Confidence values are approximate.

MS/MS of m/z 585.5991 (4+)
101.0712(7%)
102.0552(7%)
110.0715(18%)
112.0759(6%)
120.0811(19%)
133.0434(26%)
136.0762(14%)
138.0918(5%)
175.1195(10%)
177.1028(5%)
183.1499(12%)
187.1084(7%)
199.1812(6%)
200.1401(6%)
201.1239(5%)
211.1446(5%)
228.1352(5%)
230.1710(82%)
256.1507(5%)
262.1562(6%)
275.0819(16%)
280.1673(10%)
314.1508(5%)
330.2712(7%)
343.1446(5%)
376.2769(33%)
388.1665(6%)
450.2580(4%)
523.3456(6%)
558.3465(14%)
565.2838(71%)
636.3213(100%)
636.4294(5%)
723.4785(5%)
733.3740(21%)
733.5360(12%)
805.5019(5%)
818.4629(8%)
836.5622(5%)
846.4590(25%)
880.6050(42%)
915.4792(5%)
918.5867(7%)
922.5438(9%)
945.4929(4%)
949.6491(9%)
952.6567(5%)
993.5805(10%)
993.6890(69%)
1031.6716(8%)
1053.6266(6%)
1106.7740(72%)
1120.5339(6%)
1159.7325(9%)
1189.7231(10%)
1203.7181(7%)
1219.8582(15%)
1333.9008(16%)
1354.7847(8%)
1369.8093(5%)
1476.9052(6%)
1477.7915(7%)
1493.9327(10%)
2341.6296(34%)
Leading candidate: [TMT6plex]-GYDAPLC[Carbamidomethyl]NLLLFK[TMT6plex]K[TMT6plex]
Posterior probability: 0.99
Other contenders: none found
PTMs: a TMT 6/10/11-plex tag on the N-terminus, carbamidomethylation on C7, a TMT 6/10/11-plex tag on K13 and a TMT 6/10/11-plex tag on K14 | Matched intensity: 70% | Backbone bonds with an ion: 12 of 13 | Source protein: Long-chain-fatty-acid--CoA ligase 4 (ACSL4, O60488) | Residues: 414-427 | Organism: Homo sapiens | Measured neutral mass: 2338.367 Da
Annotation: imm F 120.08, imm C(cam) 133.04, imm Y 136.08, internal PL-CO 183.15, internal NL-CO 200.14, internal PL 211.14, internal NL 228.14, intact tag 230.17, internal C[Carbamidomethyl]N 275.08, y1 376.28, internal LC[Carbamidomethyl]N 388.17, b2 450.26, b3 565.28, b4 636.32, b5 733.37, y2 733.54, a6 818.46, b6 846.46, y3 880.61, y4 993.69, y5 1106.77, b8 1120.53, y6 1219.86, y7 1333.90, y8-NH3 1476.91, y8 1493.93

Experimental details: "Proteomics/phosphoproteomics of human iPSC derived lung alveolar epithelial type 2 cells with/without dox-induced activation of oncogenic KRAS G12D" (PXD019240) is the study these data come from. organism=Homo sapiens. Proteins were subjected to digestion with trypsin. Data acquired on Q Exactive HF-X. Note that fragments of known charge are reported as if singly charged.